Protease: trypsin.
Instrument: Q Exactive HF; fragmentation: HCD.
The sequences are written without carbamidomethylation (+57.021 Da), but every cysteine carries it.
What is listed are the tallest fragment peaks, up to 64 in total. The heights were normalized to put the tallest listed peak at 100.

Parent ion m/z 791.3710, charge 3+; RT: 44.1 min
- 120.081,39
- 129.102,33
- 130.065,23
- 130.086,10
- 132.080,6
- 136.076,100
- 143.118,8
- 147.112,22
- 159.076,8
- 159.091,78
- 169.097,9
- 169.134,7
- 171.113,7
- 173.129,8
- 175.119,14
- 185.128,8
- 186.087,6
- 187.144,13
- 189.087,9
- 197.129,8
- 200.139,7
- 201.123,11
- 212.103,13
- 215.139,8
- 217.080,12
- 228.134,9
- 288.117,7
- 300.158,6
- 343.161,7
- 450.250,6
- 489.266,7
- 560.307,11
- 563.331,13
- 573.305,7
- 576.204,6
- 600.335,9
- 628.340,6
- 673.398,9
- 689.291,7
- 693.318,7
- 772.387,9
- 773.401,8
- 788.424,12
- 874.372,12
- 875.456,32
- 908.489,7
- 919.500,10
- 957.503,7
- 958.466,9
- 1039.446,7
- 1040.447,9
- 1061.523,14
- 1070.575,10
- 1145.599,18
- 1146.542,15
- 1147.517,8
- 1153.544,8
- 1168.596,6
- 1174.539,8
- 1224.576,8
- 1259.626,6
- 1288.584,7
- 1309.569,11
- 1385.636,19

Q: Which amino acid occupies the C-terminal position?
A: Lysine, written K.

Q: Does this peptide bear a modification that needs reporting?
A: No.

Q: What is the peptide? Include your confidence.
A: TSEEEINALPNTDWYDLAYK
Posterior probability: 0.99

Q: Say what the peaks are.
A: 129.10: y1-H2O | 130.09: y1-NH3 | 136.08: imm(Y) | 147.11: y1 | 159.09: imm(W) | 189.09: b2 | 689.29: b6 | 693.32: y11 2+ | 772.39: y6 | 874.37: b8 | 958.47: y7 | 1174.54: y9 | 1288.58: y10 | 1385.64: y11

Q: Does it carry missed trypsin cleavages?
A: The peptide contains none.